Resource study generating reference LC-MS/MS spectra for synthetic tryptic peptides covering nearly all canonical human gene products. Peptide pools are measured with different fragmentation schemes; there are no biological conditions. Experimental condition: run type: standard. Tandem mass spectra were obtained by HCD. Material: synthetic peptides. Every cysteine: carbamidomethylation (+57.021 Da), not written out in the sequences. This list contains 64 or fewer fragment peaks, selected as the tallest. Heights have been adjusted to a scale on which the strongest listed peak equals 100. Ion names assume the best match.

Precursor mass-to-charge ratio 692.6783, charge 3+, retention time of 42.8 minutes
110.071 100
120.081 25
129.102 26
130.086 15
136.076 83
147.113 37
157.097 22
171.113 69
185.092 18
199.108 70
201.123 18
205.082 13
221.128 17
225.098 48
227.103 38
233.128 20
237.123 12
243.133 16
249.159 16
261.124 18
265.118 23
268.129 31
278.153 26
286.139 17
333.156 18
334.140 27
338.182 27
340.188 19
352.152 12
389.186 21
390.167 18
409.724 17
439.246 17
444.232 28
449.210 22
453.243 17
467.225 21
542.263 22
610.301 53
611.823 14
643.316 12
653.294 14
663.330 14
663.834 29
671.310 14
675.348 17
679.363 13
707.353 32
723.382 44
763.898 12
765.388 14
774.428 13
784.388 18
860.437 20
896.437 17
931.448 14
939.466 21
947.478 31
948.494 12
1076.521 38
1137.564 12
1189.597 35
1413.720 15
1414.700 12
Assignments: y(1)+ at 147.11 | y(2)+ at 278.15 | y(5)+ at 610.30 | y(6)+ at 723.38 | y(7)+ at 860.44 | y(8)+ at 947.48 | y(9)+ at 1076.52 | y(10)+ at 1189.60 | y(11)++ at 663.83 | y(12)++ at 707.35 | y(13)++ at 763.90 | y(16)++ at 939.47 | b(2)+ at 199.11 | b(3)+ at 286.14 | b(6)+ at 663.33 | y(1)-H2O+ at 129.10 | y(1)-NH3+ at 130.09 | y(2)-NH3+ at 261.12 | y(3)-NH3+ at 389.19 | b(3)-H2O+ at 268.13 | a(2)+ at 171.11 | int PS-CO at 157.10 | int PS at 185.09 | int IS at 201.12 | int SH at 225.10 | int TY-CO at 237.12 | int LE at 243.13 | int TY at 265.12 | int GFQ at 333.16 | int STY-H2O at 334.14 | int ISH at 338.18 | int STY at 352.15 | int SHLE at 467.23 | H immonium at 110.07 | F immonium at 120.08 | Y immonium at 136.08
Possible sequences: {"TPSTYISHLESHLGFQMK": "confident, 99%"}
PTMs: none
Molecular formula: C93H142N24O28S
Error: -0.7 ppm
Residues the ladder does not order: T1-P2, T4-Y5, G14-Q16